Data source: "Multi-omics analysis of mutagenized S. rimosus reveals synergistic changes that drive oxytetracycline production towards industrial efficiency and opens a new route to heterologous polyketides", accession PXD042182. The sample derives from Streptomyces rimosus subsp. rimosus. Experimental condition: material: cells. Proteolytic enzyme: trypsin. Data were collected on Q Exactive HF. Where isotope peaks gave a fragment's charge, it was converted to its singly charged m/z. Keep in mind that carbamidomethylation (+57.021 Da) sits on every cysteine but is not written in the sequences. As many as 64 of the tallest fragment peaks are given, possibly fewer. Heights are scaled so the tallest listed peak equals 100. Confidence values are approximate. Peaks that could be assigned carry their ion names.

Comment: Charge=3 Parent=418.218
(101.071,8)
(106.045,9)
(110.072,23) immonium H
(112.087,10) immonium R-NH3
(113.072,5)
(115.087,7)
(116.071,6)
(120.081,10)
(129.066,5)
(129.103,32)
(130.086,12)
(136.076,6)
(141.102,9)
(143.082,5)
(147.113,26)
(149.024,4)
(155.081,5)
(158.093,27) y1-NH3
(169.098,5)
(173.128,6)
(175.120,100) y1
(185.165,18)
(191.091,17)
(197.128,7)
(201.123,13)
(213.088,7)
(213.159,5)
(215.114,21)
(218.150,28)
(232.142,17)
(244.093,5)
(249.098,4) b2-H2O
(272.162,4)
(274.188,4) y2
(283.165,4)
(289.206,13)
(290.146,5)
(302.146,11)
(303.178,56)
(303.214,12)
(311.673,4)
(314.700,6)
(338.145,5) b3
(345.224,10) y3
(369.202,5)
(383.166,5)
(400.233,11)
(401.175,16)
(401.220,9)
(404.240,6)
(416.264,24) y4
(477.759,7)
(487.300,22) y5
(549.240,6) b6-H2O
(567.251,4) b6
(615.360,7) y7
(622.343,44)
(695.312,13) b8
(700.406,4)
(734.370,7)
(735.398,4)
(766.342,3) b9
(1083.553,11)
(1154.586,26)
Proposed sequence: EHAGTAAGAAAAVR (99%)
PTMs: none | Elemental formula: C51H85N19O18 | Calculated mass: 1251.6320 Da | From protein: phospholipase C (plcN2, A0ABY3YY99) | Residues: 605-618 | Organism: Streptomyces rimosus | Residues the ladder does not order: E1-A3, G4-A6